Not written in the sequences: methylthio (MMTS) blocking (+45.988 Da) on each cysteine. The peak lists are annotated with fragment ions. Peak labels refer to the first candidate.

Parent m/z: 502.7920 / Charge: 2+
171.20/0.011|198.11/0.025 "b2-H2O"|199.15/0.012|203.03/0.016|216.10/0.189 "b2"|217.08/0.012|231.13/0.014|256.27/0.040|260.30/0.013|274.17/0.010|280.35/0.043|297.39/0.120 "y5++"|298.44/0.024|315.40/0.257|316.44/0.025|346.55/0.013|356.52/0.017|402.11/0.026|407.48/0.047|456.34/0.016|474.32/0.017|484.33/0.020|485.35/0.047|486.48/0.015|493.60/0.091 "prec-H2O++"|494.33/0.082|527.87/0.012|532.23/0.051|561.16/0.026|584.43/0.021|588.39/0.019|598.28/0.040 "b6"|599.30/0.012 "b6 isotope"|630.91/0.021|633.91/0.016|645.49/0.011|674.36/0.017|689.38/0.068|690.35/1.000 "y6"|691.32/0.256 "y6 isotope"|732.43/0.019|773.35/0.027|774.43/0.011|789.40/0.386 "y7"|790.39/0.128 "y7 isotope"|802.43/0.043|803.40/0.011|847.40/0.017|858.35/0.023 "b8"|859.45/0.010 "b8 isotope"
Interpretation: SKVPADFLK [99%]
Theoretical neutral mass: 1003.5702 Da
Precursor mass error: -0.8 ppm
Explained intensity: 66%
Bond coverage: 5 of 8
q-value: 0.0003
Species: Bemisia tabaci
Observed mass: 1003.569 Da

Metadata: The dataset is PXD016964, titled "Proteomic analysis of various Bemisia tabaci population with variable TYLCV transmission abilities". Taxon: Bemisia tabaci. Whole-body proteomes of nine laboratory-reared whitefly populations from two cryptic species (MEAM1 and MED) differing in their ability to transmit Tomato yellow leaf curl virus were compared. The aim was to find insect and bacterial symbiont proteins associated with efficient virus transmission, with three biological and three technical replicates per population. Experimental condition: material: whole adult insects; medium: cotton seedlings. Protease used: trypsin. MS used: LTQ Orbitrap Velos. MS2 resolution: low (0.5 m/z tolerance).